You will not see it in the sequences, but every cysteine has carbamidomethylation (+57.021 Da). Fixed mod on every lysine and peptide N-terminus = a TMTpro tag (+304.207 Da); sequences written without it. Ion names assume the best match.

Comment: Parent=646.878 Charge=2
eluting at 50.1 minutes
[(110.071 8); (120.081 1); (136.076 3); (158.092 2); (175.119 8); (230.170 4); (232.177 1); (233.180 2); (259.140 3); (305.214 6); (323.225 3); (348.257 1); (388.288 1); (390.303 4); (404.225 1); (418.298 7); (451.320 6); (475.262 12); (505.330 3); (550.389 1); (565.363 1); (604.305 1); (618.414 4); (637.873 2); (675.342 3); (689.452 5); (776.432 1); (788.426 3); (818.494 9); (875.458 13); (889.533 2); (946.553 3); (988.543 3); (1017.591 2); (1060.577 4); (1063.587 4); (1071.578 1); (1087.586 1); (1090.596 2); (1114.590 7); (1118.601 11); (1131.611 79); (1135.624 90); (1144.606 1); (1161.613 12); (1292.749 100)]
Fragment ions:
y1: 175.119
y4: 404.225
y5: 475.262
y6: 604.305
y7: 675.342
y8: 788.426
y9: 875.458
b1: 418.298
b2: 505.330
b3: 618.414
b4: 689.452
b5: 818.494
b6: 889.533
b7: 946.553
b8: 1017.591
y1-NH3: 158.092
y2-NH3: 259.140
a1: 390.303
precursor-H2O 2+: 637.873
precursor: 1292.749
tag ion: 305.214
Best hit: ISLAEAGATR
Confidence: 99%
Other contenders: -
Formula: C49[13C]7H98N14[15N]2O18
Monoisotopic mass: 1291.7421 Da
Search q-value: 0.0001
Residues the ladder does not order: none

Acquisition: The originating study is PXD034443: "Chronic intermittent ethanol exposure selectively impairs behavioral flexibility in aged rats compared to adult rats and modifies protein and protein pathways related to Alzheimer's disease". Material from Rattus norvegicus was analysed. The sample: material: hippocampus; time: aged (70 weeks old at start); tmt mix: ethanol gavage and water gavage rats; fraction: 3. The peptides result from digestion with trypsin. Tandem mass spectra were obtained on Q Exactive HF.